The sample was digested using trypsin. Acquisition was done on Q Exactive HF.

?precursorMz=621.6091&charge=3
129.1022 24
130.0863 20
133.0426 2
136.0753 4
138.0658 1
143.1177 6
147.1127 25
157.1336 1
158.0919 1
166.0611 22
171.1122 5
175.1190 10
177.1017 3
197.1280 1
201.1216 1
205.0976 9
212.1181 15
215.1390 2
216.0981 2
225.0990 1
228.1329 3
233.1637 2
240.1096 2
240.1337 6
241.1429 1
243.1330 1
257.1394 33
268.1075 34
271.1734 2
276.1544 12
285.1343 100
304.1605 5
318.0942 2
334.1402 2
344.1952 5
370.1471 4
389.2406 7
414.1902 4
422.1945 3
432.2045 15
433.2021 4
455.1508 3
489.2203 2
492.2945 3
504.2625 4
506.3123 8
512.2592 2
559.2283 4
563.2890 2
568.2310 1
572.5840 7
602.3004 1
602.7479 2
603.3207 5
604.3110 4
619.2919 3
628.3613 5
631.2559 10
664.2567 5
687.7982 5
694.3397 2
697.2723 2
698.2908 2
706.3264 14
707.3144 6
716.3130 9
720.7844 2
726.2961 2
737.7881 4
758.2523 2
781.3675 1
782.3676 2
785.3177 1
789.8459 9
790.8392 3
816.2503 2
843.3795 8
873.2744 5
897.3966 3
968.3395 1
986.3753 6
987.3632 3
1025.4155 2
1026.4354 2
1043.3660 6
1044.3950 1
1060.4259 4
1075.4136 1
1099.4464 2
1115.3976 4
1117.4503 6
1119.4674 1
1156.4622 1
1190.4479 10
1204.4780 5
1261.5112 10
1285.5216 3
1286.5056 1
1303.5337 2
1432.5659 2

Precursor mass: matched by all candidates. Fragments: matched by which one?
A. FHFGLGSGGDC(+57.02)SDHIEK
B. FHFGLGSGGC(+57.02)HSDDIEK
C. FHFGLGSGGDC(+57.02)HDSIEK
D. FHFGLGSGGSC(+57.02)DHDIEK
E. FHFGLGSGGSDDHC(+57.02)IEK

It's B: FHFGLGSGGC(+57.02)HSDDIEK. The number of matched b and y ions is 19 for A, 23 for B, 19 for C, 19 for D and 18 for E.

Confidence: 0.99
Ions assigned:
147.1127 → y1+
276.1544 → y2+
389.2406 → y3+
504.2625 → y4+
619.2919 → y5+
706.3264 → y6+
843.3795 → y7+
422.1945 → y7++
1060.4259 → y9+
1117.4503 → y10+
559.2283 → y10++
1204.4780 → y11+
602.7479 → y11++
1261.5112 → y12+
631.2559 → y12++
687.7982 → y13++
716.3130 → y14++
789.8459 → y15++
572.5840 → y16+++
285.1343 → b2+
432.2045 → b3+
489.2203 → b4+
602.3004 → b5+
737.7881 → b14++
129.1022 → y1-H2O+
130.0863 → y1-NH3+
986.3753 → y8-NH3+
1099.4464 → y10-H2O+
707.3144 → y14-H2O++
414.1902 → b3-H2O+
785.3177 → b15-H2O++
257.1394 → a2+
143.1177 → internal-GL-CO
171.1122 → internal-GL
177.1017 → internal-FG-CO
205.0976 → internal-FG
215.1390 → internal-IE-CO
225.0990 → internal-HS
228.1329 → internal-GLG
243.1330 → internal-IE
318.0942 → internal-SDD
455.1508 → internal-HSDD
133.0426 → imm. C(cam)